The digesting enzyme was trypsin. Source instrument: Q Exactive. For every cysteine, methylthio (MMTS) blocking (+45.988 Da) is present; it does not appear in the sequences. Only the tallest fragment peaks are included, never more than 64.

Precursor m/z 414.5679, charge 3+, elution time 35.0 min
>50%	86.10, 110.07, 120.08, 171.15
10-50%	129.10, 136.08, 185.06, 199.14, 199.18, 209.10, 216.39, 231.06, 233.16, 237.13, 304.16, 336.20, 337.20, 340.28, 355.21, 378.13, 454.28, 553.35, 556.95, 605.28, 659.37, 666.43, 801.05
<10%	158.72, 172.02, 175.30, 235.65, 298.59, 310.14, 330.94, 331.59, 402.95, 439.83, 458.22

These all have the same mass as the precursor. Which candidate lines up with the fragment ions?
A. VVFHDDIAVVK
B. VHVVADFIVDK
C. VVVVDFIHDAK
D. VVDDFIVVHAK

D, that is, VVDDFIVVHAK. Tally of matched b and y ions: 1 for A, 2 for B, 2 for C and 5 for D.

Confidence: 99%
Assigned peaks:
355.21,y3
454.28,y4
553.35,y5
666.43,y6
199.14,b2
129.10,y1-H2O
337.20,y3-H2O
171.15,a2
209.10,internal HA
231.06,internal DD
237.13,internal VH
336.20,internal VVH
378.13,internal DDF
86.10,Imm-L/I
110.07,Imm-H
120.08,Imm-F